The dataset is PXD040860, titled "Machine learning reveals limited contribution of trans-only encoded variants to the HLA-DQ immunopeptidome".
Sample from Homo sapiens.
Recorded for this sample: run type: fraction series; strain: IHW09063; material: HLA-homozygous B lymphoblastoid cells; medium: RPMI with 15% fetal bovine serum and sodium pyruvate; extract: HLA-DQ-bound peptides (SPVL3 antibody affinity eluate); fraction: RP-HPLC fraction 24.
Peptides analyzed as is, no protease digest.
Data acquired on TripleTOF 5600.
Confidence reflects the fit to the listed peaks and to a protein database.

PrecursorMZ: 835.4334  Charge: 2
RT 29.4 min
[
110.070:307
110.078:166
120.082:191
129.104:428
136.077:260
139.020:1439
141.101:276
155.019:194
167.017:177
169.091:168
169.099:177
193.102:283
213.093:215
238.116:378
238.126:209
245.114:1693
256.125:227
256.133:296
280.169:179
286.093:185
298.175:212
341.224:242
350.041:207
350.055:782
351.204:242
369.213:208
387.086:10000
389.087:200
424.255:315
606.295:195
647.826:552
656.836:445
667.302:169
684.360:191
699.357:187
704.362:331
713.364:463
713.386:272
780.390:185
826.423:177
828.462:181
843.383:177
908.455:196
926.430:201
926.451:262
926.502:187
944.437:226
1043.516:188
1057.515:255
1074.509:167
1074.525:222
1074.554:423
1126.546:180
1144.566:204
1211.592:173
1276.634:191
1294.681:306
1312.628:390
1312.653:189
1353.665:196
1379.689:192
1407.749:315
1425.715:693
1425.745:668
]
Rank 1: APSIMKSLMDHTIPE - high, 90%
Modified residues: none
Precursor mass error: +18.4 ppm
Explained intensity: 30%
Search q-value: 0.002
Protein: Syntenin-1 (SDCBP, O00560)
Protein positions: 283-297
Order not fixed by the main ion series: A1-P2, M5-L8, M9-D10, P14-E15
What each peak is: H immonium 110.07, a2+ 141.10, b2+ 169.10, b3-H2O+ 238.12, y2+ 245.11, b3+ 256.13, PSI-H2O internal 280.17, PSI internal 298.18, a4+ 341.22, b4-H2O+ 351.20, b4+ 369.21, b11++ 606.30, b12-H2O++ 647.83, b12++ 656.84, y12-NH3++ 699.36, b13-H2O++ 704.36, b13++ 713.36, precursor-H2O++ 826.42, b8+ 828.46, b10-NH3+ 1057.52, b10+ 1074.53, b11+ 1211.59, b12+ 1312.63, b13-H2O+ 1407.75, b13+ 1425.72